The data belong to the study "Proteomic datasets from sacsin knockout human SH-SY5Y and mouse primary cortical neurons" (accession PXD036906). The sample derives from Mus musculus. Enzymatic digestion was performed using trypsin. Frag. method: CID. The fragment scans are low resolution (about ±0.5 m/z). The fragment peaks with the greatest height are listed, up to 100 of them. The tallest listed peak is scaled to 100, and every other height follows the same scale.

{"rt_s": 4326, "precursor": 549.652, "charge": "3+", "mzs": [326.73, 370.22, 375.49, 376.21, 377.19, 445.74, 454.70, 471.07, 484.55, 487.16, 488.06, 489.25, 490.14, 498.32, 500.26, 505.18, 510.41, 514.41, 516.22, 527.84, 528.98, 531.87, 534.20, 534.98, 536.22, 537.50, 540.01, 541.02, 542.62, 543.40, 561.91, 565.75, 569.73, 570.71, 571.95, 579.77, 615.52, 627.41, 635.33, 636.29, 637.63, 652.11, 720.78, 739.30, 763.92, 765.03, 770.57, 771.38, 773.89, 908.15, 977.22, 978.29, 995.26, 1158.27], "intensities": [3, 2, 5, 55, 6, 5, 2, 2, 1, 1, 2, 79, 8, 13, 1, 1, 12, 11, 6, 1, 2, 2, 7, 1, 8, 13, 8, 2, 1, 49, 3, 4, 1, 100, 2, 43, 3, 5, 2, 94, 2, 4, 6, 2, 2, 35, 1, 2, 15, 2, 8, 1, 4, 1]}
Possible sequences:
- (tmt)-IFSTTESYLK(tmt) (0.99)
Mods: a TMT 6/10/11-plex tag on the N-terminus and a TMT 6/10/11-plex tag on K10
Elemental formula: C71[13C]8H125N13[15N]2O22
Bonds covered: 4 of 9
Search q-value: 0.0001
From protein: Nuclear cap-binding protein subunit 1 (Ncbp1, Q3UYV9)
Residues: 195-204
Taxon: Mus musculus
Order not shown by the fragments: I1-E6
Fragment annotation: 636.29 (b9++); 489.25 (y2+); 376.21 (y1+); 543.40 (prec-H2O+++); 579.77 (b8++ or y8++); 498.32 (b7++); 977.22 (b7-H2O+); 377.19 (y1+ isotope); 445.74 (b6-H2O++); 627.41 (b9-H2O++); 652.11 (y3+); 995.26 (b7+); 326.73 (y3++); 454.70 (b6++); 370.22 (y4++); 739.30 (y4+); 978.29 (b7-H2O+ isotope)